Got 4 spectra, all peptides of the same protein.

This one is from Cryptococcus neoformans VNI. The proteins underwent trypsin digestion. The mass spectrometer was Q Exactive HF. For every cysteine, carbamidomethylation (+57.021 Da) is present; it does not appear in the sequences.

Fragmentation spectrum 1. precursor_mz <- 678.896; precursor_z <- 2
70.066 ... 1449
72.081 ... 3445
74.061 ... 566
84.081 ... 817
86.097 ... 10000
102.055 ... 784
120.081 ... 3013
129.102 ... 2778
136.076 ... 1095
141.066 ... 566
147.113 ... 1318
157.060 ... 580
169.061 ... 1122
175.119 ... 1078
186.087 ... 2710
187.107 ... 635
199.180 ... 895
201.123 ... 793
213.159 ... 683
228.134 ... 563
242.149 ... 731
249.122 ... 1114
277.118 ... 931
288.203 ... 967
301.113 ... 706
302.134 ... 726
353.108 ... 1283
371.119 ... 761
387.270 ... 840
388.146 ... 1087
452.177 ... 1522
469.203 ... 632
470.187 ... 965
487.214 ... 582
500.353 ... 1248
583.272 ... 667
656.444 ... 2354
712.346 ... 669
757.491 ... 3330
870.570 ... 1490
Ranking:
1) ANDSVITGVLVLR 99%
Peak labels:
  72.08 immonium V
  74.06 immonium T
  86.10 immonium L/I
  169.06 b2-17
  175.12 y1
  186.09 b2
  187.11 internal SV
  213.16 internal VI
  288.20 y2
  301.11 b3
  302.13 internal DSV
  371.12 b4-17
  387.27 y3
  388.15 b4
  469.20 b5-18
  470.19 b5-17
  487.21 b5
  500.35 y4
  583.27 b6-17
  656.44 y6
  757.49 y7
  870.57 y8

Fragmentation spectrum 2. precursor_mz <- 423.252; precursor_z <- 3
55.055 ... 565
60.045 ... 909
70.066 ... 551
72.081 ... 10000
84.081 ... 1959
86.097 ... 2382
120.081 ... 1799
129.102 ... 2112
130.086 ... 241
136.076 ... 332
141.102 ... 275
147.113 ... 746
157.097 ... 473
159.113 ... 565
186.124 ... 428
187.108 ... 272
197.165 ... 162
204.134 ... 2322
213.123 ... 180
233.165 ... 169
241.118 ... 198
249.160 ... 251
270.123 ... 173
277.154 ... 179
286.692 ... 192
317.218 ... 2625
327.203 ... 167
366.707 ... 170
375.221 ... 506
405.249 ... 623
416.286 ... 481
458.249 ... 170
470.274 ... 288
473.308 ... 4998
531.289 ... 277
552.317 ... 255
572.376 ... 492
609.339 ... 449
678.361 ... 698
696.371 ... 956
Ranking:
1) KYLFGSVGVLGK 99%
Peak labels:
  60.05 immonium S
  72.08 immonium V
  84.08 immonium K-17
  86.10 immonium L/I
  120.08 immonium F
  129.10 y1-18
  130.09 y1-17
  136.08 immonium Y
  147.11 y1
  157.10 internal VG
  159.11 y3^2+
  186.12 y2-18
  187.11 y2-17
  204.13 y2
  249.16 internal YL-28
  277.15 internal YL
  286.69 y6^2+
  317.22 y3
  327.20 internal GVLG
  405.25 b3
  416.29 y4
  473.31 y5
  552.32 b4
  572.38 y6
  609.34 b5
  678.36 b6-18
  696.37 b6

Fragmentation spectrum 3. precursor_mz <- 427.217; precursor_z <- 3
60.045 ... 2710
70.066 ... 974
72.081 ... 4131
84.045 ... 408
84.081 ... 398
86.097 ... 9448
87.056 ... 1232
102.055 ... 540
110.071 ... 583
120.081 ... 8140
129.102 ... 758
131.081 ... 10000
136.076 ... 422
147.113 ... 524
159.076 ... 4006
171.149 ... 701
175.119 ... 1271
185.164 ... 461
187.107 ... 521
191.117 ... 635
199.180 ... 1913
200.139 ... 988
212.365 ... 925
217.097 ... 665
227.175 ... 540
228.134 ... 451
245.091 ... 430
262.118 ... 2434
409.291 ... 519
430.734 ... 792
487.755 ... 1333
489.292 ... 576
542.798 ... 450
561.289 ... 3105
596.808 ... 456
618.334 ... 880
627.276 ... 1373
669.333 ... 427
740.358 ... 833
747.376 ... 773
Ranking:
1) SAFNLEEWKR 99%
Peak labels:
  60.05 a1
  84.05 immonium E-18
  84.08 immonium K-17
  86.10 immonium L/I
  87.06 immonium N
  102.06 immonium E
  120.08 immonium F
  131.08 a2
  159.08 b2
  175.12 y1
  200.14 internal NL-28
  228.13 internal NL
  262.12 internal FN
  430.73 y6^2+
  487.76 y7^2+
  489.29 y3
  561.29 y8^2+
  596.81 y9^2+
  618.33 y4
  747.38 y5

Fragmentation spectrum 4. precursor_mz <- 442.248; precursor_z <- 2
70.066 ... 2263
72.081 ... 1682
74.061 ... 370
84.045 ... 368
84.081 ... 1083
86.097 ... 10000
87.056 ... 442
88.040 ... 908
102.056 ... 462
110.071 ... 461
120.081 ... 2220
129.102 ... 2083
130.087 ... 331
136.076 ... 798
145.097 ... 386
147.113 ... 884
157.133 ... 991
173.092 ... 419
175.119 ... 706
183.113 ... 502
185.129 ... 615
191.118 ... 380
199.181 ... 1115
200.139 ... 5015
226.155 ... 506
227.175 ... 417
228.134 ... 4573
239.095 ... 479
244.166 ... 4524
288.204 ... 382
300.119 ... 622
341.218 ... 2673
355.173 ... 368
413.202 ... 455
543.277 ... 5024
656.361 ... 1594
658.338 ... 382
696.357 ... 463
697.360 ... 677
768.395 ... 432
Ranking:
1) NLIPSDPK 99%
Peak labels:
  70.07 immonium P
  84.08 immonium K-17
  86.10 immonium L/I
  87.06 a1
  88.04 immonium D
  129.10 y1-18
  130.09 y1-17
  147.11 y1
  199.18 internal LI-28
  200.14 a2
  226.16 y2-18
  227.18 internal LI
  228.13 b2
  244.17 y2
  300.12 internal PSD
  341.22 b3
  413.20 internal IPSD
  543.28 y5
  656.36 y6

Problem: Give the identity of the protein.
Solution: Elongation factor 1-gamma (CNAG_00417, J9VLI9).

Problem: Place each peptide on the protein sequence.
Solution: NLIPSDPK (83-90), SAFNLEEWKR (270-279), KYLFGSVGVLGK (340-351), ANDSVITGVLVLR (352-364).

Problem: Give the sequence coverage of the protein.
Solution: Coverage: 43 of 419 residues, 10%.